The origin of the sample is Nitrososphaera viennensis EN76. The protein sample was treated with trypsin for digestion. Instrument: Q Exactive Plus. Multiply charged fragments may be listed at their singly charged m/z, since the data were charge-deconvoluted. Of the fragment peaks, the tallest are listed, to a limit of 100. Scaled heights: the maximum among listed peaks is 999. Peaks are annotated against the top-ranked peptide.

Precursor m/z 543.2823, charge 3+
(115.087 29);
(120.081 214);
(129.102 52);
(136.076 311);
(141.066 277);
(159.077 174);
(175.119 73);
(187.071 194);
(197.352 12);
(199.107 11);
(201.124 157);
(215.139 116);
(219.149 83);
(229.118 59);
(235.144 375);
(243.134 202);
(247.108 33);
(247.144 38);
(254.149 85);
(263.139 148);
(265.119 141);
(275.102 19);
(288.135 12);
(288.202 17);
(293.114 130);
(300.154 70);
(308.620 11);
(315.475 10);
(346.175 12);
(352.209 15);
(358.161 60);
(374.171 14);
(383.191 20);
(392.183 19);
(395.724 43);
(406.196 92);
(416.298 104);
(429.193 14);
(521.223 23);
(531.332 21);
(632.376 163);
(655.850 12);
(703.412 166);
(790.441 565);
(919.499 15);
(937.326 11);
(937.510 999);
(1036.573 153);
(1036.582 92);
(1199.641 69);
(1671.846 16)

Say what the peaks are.
175.119 -> y1 +R; 288.202 -> y2 +I; 416.298 -> y3 +K; 531.332 -> y4 +D; 632.376 -> y5 +T; 703.412 -> y6 +A; 352.209 -> y6^2; 790.441 -> y7 +S; 395.724 -> y7^2; 937.510 -> y8 +F; 1036.582 -> y9 +V; 1199.641 -> y10 +Y; 187.071 -> b2 +AD; 300.154 -> b3 +L; 429.193 -> b4 +E; 919.499 -> y8-H2O; 655.850 -> y11-H2O^2; 159.077 -> a2; 201.124 -> internal-DL-CO; 215.139 -> internal-LE-CO; 219.149 -> internal-VF-CO; 229.118 -> internal-DL; 235.144 -> internal-YV-CO; 243.134 -> internal-LE; 247.144 -> internal-VF; 263.139 -> internal-YV; 265.119 -> internal-EY-CO; 275.102 -> internal-EY-H2O; 293.114 -> internal-EY; 358.161 -> internal-DLE; 374.171 -> internal-EYV-H2O; 392.183 -> internal-EYV; 406.196 -> internal-LEY; 521.223 -> internal-DLEY; 120.081 -> Imm-F; 136.076 -> Imm-Y

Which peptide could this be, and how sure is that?
ADLEYVFSATDKIR [99%]

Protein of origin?
Aspartate carbamoyltransferase (pyrB, A0A060HIK2), residues 19 to 32.

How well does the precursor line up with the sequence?
Since the calculated m/z is 543.2824, the error works out to -0.2 ppm.

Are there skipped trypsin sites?
1, after K12.

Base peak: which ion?
m/z 937.510 corresponds to y8, i.e. the last 8 residues (FSATDKIR), charge 1+.